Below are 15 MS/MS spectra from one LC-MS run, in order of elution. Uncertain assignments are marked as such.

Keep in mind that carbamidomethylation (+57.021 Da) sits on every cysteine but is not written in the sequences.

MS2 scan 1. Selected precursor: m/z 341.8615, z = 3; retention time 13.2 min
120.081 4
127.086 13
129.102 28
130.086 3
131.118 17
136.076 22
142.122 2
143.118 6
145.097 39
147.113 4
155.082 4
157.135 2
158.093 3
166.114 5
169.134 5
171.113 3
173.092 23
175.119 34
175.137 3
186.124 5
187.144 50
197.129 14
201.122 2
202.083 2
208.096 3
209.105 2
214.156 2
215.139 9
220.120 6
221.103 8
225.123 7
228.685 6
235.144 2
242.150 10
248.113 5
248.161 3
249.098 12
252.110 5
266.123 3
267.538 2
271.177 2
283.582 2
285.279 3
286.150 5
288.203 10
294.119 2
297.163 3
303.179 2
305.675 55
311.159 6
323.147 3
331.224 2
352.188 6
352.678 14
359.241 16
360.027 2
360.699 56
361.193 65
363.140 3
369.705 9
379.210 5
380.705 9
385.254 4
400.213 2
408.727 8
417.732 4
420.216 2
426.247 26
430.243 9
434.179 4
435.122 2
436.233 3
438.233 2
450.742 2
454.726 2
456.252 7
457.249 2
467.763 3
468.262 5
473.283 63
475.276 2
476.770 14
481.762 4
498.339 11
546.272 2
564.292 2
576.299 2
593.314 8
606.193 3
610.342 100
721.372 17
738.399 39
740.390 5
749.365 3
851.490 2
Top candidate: ATLQHNALR - confident
Modified residues: none
Explained intensity: 64%
Assignments: 145.097 -> a2, 155.082 -> b2-H2O, 158.093 -> y1-NH3, 173.092 -> b2, 175.119 -> y1, 187.144 -> TL-CO internal, 197.129 -> TL-H2O internal, 214.156 -> LQ-CO internal, 215.139 -> TL internal, 242.150 -> LQ internal, 252.110 -> HN internal, 266.123 -> QH internal, 271.177 -> y2-NH3, 288.203 -> y2, 297.163 -> y5-NH3++, 305.675 -> y5++, 323.147 -> HNA internal, 359.241 -> y3, 361.193 -> y6-NH3++, 369.705 -> y6++, 379.210 -> LQH internal, 417.732 -> y7-NH3++, 426.247 -> y7++, 436.233 -> HNAL internal, 456.252 -> y4-NH3, 467.763 -> y8-H2O++, 473.283 -> y4, 476.770 -> y8++, 593.314 -> y5-NH3, 610.342 -> y5, 721.372 -> y6-NH3, 738.399 -> y6, 851.490 -> y7

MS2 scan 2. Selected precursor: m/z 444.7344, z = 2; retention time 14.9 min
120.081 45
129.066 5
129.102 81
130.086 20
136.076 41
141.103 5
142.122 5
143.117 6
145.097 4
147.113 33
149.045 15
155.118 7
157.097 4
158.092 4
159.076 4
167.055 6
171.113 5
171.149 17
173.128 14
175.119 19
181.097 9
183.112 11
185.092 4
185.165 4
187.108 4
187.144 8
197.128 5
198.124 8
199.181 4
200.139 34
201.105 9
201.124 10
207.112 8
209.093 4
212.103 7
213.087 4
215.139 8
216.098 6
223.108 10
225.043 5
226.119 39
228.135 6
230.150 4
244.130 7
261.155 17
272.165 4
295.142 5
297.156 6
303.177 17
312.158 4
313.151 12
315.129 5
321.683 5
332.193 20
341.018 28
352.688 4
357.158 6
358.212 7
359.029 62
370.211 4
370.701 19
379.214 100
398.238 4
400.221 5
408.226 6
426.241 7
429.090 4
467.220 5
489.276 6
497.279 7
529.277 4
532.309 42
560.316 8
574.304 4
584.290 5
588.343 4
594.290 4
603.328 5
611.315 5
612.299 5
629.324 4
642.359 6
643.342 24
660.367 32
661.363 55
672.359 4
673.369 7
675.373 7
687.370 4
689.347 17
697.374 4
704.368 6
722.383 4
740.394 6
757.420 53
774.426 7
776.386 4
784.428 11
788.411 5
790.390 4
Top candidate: MPQSIANK - fairly confident
Modified residues: none
Explained intensity: 40%
Assignments: 129.102 -> y1-H2O, 130.086 -> y1-NH3, 147.113 -> y1, 201.105 -> a2, 244.130 -> y2-NH3, 261.155 -> y2, 295.142 -> PQS-H2O internal, 313.151 -> PQS internal, 321.683 -> y6-H2O++, 332.193 -> y3, 357.158 -> b3, 370.211 -> y7-H2O++, 370.701 -> y7-NH3++, 379.214 -> y7++, 400.221 -> QSIA internal, 532.309 -> y5, 611.315 -> PQSIAN internal, 642.359 -> y6-H2O, 643.342 -> y6-NH3, 660.367 -> y6, 740.394 -> y7-NH3, 757.420 -> y7

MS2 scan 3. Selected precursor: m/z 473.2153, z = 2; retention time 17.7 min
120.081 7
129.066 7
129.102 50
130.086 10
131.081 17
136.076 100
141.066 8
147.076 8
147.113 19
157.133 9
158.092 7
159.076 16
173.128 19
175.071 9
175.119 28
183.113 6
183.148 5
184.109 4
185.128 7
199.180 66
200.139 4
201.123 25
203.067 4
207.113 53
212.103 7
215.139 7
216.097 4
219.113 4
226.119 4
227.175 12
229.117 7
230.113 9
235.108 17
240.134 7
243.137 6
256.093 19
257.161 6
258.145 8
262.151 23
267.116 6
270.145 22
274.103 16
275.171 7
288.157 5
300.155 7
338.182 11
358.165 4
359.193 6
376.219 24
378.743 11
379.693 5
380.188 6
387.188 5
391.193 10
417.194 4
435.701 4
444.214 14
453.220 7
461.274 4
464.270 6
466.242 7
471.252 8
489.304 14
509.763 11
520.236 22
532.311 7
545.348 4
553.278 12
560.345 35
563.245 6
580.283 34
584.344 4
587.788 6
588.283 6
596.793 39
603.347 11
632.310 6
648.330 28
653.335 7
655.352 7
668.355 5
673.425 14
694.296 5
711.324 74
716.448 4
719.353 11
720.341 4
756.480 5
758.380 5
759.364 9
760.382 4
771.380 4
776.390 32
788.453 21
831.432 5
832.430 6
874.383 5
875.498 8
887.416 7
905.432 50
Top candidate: AYMNQYR - fairly confident
Modified residues: none
Explained intensity: 25%
Assignments: 136.076 -> imm(Y), 158.092 -> y1-NH3, 175.119 -> y1, 207.113 -> a2, 235.108 -> b2, 338.182 -> y2, 466.242 -> y3, 580.283 -> y4, 694.296 -> y5-NH3, 711.324 -> y5, 874.383 -> y6

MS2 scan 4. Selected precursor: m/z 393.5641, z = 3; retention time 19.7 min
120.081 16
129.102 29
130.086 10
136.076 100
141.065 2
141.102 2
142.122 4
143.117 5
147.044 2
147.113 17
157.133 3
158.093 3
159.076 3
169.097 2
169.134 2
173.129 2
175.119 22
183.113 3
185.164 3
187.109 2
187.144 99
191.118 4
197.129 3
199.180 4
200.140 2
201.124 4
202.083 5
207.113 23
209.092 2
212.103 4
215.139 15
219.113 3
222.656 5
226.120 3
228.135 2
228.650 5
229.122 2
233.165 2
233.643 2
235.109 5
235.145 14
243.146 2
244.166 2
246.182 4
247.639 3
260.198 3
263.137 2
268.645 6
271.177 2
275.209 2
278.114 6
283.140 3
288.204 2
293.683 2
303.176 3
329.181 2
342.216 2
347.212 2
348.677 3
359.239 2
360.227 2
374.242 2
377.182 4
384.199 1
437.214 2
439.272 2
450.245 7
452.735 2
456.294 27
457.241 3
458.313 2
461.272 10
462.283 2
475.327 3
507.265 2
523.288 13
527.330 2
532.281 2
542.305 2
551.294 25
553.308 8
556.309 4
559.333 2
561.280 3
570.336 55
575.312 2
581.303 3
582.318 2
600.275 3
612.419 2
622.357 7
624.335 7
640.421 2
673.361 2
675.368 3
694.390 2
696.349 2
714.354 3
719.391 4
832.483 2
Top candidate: KAFIDESLKK - leaning
Assignments: 120.081 -> imm(F), 129.102 -> y1-H2O, 130.086 -> y1-NH3, 147.113 -> y1, 183.113 -> b2-NH3, 200.140 -> b2, 275.209 -> y2, 293.683 -> y5-H2O++, 347.212 -> b3, 452.735 -> b8++, 475.327 -> y4, 575.312 -> b5, 719.391 -> y6, 832.483 -> y7

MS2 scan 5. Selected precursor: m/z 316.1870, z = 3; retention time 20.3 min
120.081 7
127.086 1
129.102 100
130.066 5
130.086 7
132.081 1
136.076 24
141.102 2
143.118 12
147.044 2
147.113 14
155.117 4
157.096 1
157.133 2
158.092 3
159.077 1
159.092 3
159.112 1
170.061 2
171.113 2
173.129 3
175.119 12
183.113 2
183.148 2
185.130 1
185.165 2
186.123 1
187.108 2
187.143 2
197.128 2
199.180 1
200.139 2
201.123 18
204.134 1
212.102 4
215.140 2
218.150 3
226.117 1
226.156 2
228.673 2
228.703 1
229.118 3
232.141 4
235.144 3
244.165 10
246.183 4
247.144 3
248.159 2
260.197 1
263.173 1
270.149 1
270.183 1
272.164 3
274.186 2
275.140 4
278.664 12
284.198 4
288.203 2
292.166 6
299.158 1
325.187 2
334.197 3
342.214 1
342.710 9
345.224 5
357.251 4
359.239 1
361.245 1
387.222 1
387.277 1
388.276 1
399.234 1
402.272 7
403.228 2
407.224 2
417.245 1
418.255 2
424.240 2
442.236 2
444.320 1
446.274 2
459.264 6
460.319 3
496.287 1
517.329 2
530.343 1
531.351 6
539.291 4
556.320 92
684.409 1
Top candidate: no reliable match

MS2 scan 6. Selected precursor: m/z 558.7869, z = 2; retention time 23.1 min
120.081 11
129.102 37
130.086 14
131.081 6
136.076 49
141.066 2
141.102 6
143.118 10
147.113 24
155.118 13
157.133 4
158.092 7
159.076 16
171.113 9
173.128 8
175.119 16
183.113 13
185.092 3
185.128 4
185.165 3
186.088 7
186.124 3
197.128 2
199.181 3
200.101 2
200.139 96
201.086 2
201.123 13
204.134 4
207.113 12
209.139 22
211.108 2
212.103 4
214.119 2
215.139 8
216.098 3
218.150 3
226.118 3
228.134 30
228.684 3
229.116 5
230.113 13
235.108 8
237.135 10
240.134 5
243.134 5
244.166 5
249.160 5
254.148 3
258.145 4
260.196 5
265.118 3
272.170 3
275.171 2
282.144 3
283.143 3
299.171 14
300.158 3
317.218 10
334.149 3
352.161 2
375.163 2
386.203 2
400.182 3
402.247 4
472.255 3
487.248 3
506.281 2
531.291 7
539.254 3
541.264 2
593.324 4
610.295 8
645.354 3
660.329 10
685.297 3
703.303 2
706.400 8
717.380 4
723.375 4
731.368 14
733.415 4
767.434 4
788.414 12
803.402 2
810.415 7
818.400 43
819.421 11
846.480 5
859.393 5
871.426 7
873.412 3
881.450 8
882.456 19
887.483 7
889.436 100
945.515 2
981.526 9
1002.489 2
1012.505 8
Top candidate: NIASAEENLR - fairly confident
Modified residues: none
Explained intensity: 39%
Assignments: 158.092 -> y1-NH3, 175.119 -> y1, 200.139 -> a2, 211.108 -> b2-NH3, 212.103 -> ASA-H2O internal, 228.134 -> b2, 230.113 -> ASA internal, 282.144 -> b3-NH3, 299.171 -> b3, 386.203 -> b4, 402.247 -> y3, 531.291 -> y4, 660.329 -> y5, 731.368 -> y6, 818.400 -> y7, 871.426 -> y8-H2O, 889.436 -> y8

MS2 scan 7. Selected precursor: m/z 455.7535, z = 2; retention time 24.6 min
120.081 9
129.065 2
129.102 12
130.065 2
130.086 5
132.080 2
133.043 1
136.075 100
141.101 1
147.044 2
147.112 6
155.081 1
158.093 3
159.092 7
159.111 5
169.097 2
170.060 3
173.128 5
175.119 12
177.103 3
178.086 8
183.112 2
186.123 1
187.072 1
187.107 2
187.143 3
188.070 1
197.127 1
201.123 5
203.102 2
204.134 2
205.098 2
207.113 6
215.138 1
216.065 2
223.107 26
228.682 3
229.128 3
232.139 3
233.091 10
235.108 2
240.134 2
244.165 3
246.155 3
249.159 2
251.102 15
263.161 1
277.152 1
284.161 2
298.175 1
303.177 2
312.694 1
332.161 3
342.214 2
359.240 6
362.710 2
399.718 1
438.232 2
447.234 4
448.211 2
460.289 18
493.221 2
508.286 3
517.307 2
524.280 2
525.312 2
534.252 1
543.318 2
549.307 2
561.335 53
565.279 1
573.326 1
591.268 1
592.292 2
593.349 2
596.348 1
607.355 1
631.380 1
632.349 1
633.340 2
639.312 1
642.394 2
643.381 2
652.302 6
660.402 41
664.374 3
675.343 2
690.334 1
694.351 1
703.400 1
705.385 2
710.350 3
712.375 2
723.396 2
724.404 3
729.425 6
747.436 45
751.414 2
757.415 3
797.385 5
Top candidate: YSVTTIAR - confident
Modified residues: none
Explained intensity: 67%
Assignments: 136.075 -> imm(Y), 158.093 -> y1-NH3, 159.111 -> SV-CO internal, 169.097 -> SV-H2O internal, 173.128 -> VT-CO internal, 175.119 -> y1, 183.112 -> VT-H2O internal, 187.107 -> SV internal, 187.143 -> TI-CO internal, 197.127 -> TI-H2O internal, 201.123 -> VT internal, 203.102 -> TT internal, 215.138 -> TI internal, 223.107 -> a2, 229.128 -> y2-NH3, 233.091 -> b2-H2O, 246.155 -> y2, 251.102 -> b2, 332.161 -> b3-H2O, 342.214 -> y3-NH3, 359.240 -> y3, 460.289 -> y4, 534.252 -> b5-H2O, 561.335 -> y5, 642.394 -> y6-H2O, 643.381 -> y6-NH3, 660.402 -> y6, 729.425 -> y7-H2O, 747.436 -> y7

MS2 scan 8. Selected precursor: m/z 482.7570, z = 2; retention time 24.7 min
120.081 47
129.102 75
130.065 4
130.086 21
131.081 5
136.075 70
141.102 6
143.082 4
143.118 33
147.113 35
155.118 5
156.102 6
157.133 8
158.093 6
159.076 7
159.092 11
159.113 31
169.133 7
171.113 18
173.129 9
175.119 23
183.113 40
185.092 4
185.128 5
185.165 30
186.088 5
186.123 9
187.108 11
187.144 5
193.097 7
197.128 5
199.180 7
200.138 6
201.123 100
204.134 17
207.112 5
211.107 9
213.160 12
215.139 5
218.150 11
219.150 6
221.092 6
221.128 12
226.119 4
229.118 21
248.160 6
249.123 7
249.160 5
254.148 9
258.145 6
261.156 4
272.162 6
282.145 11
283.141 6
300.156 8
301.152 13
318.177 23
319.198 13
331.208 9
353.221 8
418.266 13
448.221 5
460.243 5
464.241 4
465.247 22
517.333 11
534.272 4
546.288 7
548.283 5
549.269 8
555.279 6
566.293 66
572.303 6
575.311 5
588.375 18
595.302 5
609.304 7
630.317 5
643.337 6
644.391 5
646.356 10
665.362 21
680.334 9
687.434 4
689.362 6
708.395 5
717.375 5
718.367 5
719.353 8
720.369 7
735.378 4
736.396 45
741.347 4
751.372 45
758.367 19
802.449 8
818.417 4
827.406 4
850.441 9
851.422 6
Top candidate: unidentified

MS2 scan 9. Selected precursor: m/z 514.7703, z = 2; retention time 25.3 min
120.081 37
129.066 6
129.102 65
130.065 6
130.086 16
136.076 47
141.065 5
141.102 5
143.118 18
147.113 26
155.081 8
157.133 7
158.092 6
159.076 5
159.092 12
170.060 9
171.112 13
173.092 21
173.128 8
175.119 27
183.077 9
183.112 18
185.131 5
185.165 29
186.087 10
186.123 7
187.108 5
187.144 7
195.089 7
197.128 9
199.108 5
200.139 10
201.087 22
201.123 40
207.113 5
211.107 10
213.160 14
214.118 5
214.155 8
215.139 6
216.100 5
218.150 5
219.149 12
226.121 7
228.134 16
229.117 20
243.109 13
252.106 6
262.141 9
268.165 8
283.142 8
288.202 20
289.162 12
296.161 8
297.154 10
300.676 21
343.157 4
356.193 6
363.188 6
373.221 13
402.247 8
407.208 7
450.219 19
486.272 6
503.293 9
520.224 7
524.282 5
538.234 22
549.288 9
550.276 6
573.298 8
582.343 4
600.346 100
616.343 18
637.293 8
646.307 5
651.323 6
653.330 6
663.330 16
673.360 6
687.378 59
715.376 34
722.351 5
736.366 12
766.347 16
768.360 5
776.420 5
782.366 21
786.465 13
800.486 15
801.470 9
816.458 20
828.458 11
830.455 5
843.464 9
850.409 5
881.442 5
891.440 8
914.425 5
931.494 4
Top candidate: unassigned

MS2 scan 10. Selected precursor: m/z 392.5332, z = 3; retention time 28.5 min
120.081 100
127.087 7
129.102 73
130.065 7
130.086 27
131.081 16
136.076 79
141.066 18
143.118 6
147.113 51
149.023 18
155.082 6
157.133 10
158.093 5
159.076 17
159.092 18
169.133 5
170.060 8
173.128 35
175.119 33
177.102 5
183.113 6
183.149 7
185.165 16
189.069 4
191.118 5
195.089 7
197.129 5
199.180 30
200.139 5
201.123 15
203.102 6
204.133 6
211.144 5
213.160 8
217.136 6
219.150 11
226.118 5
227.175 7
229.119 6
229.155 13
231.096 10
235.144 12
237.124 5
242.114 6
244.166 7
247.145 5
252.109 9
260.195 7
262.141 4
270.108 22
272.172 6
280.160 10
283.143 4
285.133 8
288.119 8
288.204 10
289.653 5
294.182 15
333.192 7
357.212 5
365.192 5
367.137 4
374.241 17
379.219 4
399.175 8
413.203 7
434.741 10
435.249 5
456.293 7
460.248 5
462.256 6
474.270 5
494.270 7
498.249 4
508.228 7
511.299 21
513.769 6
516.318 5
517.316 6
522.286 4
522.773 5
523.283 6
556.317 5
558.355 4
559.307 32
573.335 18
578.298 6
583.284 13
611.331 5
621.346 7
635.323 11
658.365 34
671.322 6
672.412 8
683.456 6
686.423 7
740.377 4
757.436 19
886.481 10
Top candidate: MGTEVILCPR - tentative
Assignments: 158.093 -> y1-NH3, 175.119 -> y1, 189.069 -> b2, 272.172 -> y2, 379.219 -> y6++, 434.741 -> y7-H2O++, 494.270 -> y8++, 513.769 -> y9-H2O++, 522.773 -> y9++, 658.365 -> y5, 757.436 -> y6, 886.481 -> y7

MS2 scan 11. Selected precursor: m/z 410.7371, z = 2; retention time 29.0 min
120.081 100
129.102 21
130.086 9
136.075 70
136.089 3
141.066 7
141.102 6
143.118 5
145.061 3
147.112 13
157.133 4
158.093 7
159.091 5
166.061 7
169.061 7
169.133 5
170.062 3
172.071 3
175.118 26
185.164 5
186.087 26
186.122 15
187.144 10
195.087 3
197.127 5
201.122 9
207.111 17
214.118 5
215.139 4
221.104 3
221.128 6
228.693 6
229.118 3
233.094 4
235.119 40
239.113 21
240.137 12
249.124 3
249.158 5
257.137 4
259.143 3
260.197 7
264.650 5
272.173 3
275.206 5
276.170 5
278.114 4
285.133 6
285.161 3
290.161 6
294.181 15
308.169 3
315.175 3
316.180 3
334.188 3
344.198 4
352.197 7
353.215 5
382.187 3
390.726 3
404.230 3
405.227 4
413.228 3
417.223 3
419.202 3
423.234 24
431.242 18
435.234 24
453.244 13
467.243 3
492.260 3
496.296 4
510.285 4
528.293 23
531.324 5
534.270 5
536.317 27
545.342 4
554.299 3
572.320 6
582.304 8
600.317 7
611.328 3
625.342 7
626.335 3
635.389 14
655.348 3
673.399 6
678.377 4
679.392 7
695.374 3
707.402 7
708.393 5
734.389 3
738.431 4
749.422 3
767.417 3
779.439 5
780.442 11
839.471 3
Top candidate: unassigned

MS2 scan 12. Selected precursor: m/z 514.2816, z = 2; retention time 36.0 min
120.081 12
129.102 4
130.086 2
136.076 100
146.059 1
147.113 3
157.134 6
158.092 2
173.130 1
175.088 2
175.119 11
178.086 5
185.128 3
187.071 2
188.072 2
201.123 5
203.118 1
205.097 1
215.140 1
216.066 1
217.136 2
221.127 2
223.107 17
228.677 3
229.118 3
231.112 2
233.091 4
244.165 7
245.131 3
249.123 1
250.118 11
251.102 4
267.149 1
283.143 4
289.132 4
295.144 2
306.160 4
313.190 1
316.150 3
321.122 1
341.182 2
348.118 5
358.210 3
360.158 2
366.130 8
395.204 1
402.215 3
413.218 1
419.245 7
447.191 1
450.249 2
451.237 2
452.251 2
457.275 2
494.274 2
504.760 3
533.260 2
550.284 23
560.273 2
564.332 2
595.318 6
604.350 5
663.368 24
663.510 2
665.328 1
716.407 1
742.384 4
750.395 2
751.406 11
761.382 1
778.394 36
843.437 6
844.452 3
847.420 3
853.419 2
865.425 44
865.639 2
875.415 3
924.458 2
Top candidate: ALTFTVGYR - leaning
Assignments: 120.081 -> imm(F), 136.076 -> imm(Y), 157.134 -> a2, 158.092 -> y1-NH3, 175.119 -> y1, 185.128 -> b2, 395.204 -> y3, 413.218 -> y7-H2O++, 494.274 -> y4, 595.318 -> y5, 742.384 -> y6, 843.437 -> y7

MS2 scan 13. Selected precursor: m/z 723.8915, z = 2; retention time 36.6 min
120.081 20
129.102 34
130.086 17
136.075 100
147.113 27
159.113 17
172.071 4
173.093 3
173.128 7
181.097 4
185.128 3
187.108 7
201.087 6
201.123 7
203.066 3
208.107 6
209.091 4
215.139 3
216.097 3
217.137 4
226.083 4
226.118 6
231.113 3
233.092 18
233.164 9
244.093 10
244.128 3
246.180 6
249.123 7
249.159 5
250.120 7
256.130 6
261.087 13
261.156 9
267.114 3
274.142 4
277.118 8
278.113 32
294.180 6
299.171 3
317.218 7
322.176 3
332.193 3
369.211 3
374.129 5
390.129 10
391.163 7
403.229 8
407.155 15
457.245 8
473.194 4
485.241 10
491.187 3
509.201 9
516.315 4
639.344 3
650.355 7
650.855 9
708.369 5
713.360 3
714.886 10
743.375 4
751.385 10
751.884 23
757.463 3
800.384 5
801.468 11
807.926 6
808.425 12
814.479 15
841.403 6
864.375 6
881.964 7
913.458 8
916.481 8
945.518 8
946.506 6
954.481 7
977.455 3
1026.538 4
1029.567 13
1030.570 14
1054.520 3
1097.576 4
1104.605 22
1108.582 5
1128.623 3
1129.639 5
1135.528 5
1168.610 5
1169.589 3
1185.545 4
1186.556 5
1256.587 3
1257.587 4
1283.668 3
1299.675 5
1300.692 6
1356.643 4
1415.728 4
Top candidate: QPIYMGGAIIAANK - confident
Modified residues: none
Explained intensity: 36%
Assignments: 129.102 -> y1-H2O, 130.086 -> y1-NH3, 136.075 -> imm(Y), 147.113 -> y1, 208.107 -> b2-H2O, 209.091 -> b2-NH3, 226.118 -> b2, 244.128 -> y2-NH3, 261.156 -> y2, 299.171 -> GGAI internal, 322.176 -> b3-NH3, 332.193 -> y3, 403.229 -> y4, 485.241 -> b4-NH3, 516.315 -> y5, 714.886 -> p-H2O++, 757.463 -> y8, 800.384 -> b8-H2O, 814.479 -> y9, 913.458 -> b9-H2O, 945.518 -> y10, 1026.538 -> b10-H2O, 1097.576 -> b11-H2O, 1108.582 -> y11, 1168.610 -> b12-H2O, 1169.589 -> b12-NH3

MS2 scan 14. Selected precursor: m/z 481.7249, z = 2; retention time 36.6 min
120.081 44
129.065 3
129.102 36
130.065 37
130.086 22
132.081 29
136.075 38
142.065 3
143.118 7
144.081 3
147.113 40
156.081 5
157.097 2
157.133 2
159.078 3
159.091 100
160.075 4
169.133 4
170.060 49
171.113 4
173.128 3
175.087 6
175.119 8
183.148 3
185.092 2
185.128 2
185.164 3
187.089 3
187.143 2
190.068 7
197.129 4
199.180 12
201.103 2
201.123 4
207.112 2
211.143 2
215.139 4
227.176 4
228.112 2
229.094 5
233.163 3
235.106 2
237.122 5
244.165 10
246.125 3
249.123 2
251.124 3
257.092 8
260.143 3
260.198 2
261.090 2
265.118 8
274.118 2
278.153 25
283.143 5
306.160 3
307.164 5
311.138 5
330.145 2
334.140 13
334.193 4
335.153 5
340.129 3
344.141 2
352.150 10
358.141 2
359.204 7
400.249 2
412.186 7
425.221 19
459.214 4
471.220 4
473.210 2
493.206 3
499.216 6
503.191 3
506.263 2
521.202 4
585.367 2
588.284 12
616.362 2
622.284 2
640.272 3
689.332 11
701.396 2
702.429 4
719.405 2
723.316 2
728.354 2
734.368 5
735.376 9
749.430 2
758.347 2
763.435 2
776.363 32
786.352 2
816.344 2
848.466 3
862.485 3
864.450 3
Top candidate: WSTYFMK - fairly confident
Modified residues: none
Explained intensity: 55%
Assignments: 120.081 -> imm(F), 129.102 -> y1-H2O, 130.086 -> y1-NH3, 136.075 -> imm(Y), 147.113 -> y1, 159.091 -> imm(W), 237.122 -> TY-CO internal, 246.125 -> a2, 260.143 -> y2-H2O, 265.118 -> TY internal, 274.118 -> b2, 278.153 -> y2, 283.143 -> YF-CO internal, 311.138 -> YF internal, 334.140 -> STY-H2O internal, 352.150 -> STY internal, 412.186 -> TYF internal, 425.221 -> y3, 473.210 -> p-NH3++, 499.216 -> STYF internal, 588.284 -> y4, 689.332 -> y5, 758.347 -> y6-H2O, 776.363 -> y6, 816.344 -> b6

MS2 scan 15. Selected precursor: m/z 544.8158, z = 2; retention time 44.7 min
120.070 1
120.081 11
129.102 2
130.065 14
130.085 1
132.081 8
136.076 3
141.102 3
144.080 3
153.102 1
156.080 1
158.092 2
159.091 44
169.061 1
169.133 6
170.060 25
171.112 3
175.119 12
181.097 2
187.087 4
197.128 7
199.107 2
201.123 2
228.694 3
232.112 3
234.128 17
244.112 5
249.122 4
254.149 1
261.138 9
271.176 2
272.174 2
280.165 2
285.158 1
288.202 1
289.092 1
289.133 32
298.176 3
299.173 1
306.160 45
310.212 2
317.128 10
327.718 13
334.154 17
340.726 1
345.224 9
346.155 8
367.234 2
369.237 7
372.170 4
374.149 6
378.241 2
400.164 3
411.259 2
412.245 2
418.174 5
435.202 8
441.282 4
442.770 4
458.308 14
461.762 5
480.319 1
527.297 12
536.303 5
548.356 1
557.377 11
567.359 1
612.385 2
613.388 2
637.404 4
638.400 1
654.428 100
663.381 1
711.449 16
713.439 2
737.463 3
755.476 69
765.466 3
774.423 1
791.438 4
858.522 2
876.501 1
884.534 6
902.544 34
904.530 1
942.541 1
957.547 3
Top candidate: none found

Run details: Protein cleavage by trypsin. Tandem mass spectra were obtained on Q Exactive HF by means of HCD fragmentation.